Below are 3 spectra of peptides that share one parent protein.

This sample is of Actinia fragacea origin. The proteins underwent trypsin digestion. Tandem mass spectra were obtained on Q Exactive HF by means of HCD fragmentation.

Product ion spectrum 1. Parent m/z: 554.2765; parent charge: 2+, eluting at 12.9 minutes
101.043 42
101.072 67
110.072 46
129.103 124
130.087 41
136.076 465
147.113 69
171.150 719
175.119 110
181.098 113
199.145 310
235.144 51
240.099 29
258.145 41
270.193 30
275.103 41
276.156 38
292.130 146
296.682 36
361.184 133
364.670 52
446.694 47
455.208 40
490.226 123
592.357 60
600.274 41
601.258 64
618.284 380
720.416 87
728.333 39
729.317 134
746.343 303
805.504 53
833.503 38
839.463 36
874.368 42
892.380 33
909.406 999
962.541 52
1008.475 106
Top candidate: VVYQQEGER - high, 99%
Identified fragments:
  101.072 Imm-Q
  136.076 Imm-Y
  171.150 a2
  175.119 y1
  199.145 b2
  292.130 internal-YQ
  361.184 y3
  364.670 y6-H2O++
  446.694 y7-NH3++
  455.208 y7++
  490.226 y4
  600.274 y5-H2O
  601.258 y5-NH3
  618.284 y5
  728.333 y6-H2O
  729.317 y6-NH3
  746.343 y6
  892.380 y7-NH3
  909.406 y7
  1008.475 y8
Likely co-fragmented peptide: RLPPQQIEK/2 at m/z 554.83, with y1 147.113, b2 270.193, y2 276.156, b5 592.357, b6 720.416, b7 833.503, y7 839.463, b8 962.541

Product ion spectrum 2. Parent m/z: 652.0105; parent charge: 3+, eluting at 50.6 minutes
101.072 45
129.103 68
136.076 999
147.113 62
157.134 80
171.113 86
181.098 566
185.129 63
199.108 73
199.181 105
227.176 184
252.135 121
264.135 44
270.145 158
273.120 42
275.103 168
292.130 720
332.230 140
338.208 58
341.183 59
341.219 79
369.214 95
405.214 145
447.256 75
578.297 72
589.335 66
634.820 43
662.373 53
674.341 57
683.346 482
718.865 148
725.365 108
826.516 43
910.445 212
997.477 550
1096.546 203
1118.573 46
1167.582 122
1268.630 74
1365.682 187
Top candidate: YQILAPTAVSGQFMDGKK - high, 99%
Identified fragments:
  101.072 Imm-Q
  129.103 y1-H2O
  136.076 Imm-Y
  147.113 y1
  157.134 internal-LA-CO
  171.113 internal-AV
  181.098 internal-PT-H2O
  185.129 internal-LA
  199.108 internal-PT
  199.181 internal-IL-CO
  227.176 internal-IL
  252.135 internal-APT-H2O
  264.135 a2
  270.145 internal-APT
  273.120 internal-SGQ
  275.103 b2-NH3
  292.130 b2
  332.230 y3
  341.183 internal-APTA
  369.214 internal-PTAV
  405.214 b3
  447.256 y4
  578.297 y5
  589.335 b5
  634.820 y12++
  674.341 y13-H2O++
  683.346 y13++
  718.865 y14++
  725.365 y6
  910.445 y8
  997.477 y9
  1096.546 y10
  1167.582 y11
  1268.630 y12
  1365.682 y13

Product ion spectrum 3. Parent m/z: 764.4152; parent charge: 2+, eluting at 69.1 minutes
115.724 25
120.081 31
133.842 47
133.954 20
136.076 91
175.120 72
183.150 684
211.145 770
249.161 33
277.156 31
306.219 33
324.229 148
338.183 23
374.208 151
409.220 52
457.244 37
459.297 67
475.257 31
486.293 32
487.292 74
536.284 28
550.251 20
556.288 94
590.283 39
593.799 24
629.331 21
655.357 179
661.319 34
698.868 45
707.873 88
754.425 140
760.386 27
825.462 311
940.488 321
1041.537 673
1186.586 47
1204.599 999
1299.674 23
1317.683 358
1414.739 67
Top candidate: LPIYTDAVVFAYR - high, 99%
Identified fragments:
  120.081 Imm-F
  136.076 Imm-Y
  175.120 y1
  183.150 a2
  211.145 b2
  249.161 internal-IY-CO
  277.156 internal-IY
  306.219 b3-H2O
  324.229 b3
  338.183 y2
  374.208 internal-PIY
  409.220 y3
  459.297 a4
  475.257 internal-PIYT
  487.292 b4
  556.288 y4
  590.283 internal-PIYTD
  593.799 y10-H2O++
  655.357 y5
  661.319 internal-PIYTDA
  698.868 y12-H2O++
  707.873 y12++
  754.425 y6
  825.462 y7
  940.488 y8
  1041.537 y9
  1186.586 y10-H2O
  1204.599 y10
  1299.674 y11-H2O
  1317.683 y11
  1414.739 y12

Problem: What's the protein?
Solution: Myosin heavy chain, striated muscle-like isoform X1 (LOC116299520, A0A6P8IE54, Actinia tenebrosa).